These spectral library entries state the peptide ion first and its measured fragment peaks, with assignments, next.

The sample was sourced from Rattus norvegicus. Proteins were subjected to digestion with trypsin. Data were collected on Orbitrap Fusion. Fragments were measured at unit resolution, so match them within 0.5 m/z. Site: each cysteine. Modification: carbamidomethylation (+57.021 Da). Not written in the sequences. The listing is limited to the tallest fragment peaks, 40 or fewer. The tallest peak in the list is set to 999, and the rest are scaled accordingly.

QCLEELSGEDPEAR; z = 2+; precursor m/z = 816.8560
129.11;119
146.12;89
175.14;103 "y1"
227.11;70
243.13;216
244.10;92
246.12;317 "y2"
259.04;95
261.11;61 "a2"
271.16;147 "b2-H2O"
272.06;214 "b2-NH3"
289.13;105 "b2"
294.17;60
354.20;42
357.13;70 "y3-H2O"
372.22;68
384.19;71 "b3-H2O"
385.15;169 "b3-NH3"
386.16;51 "b3-NH3 isotope"
455.25;64 "y4-NH3"
472.29;999 "y4"
473.26;230 "y4 isotope"
513.25;91 "b4-H2O"
514.18;59
587.26;60 "y5"
642.33;50 "b5-H2O"
643.25;44
773.35;110 "b6 or y7"
808.19;76
860.43;253 "y8 or b7"
861.38;105
973.50;156 "y9"
974.50;69 "y9 isotope"
1102.54;107 "y10"
1103.58;60 "y10 isotope"
1143.51;60 "b10-H2O"
1231.61;90 "y11"
1232.57;72 "y11 isotope"
1344.69;75 "y12"
1345.69;53 "y12 isotope"
ID confidence: probable, 90%